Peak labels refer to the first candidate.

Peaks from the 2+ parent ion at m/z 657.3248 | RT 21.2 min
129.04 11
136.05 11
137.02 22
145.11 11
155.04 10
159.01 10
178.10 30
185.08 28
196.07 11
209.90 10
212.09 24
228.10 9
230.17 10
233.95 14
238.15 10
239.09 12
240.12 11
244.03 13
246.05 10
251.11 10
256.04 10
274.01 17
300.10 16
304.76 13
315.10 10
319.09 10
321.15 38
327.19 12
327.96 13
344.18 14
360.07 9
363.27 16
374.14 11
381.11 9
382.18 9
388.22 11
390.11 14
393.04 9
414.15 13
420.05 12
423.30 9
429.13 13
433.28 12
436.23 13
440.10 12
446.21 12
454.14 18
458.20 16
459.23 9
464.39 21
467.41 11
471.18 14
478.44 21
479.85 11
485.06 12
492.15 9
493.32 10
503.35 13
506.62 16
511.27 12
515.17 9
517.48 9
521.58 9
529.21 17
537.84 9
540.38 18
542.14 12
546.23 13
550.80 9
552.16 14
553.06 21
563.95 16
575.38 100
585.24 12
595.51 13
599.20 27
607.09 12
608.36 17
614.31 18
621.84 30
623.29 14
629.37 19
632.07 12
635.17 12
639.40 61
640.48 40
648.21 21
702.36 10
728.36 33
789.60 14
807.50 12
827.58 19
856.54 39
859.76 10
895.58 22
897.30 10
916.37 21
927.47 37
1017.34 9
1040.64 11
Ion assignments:
y1 +R(+10.01)	185.08
y2 +K(+8.01)	321.15
y3 +D	436.23
y5 +EY	728.36
y6 +Q	856.54
y7 +A	927.47
y7^2	464.39
y8 +L	1040.64
b2 +SG	145.11
b3 +E	274.01
b5 +LA	458.20
b3-18	256.04
a3	246.05
prec-18^2	648.21
imm. Y	136.05
Suggested sequence: SGELAQEYDK(+8.01)R(+10.01)
Confidence in the match: 0.99
Modified residues: a heavy SILAC label on K10 and a heavy SILAC label on R11
Elemental formula: C42[13C]12H86N10[15N]6O21
Monoisotopic mass: 1312.6378 Da
Mass error: -2.1 ppm
Species: Homo sapiens
Observed mass: 1312.635 Da
Order not shown by the fragments: S1-G2, E7-Y8

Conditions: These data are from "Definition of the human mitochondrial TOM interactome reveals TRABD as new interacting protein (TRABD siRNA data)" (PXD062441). The sample analysed here came from Homo sapiens. The proteins underwent trypsin digestion. Which instrument and fragmentation? Orbitrap Ascend and HCD. The fragment scans are low resolution (about ±0.5 m/z).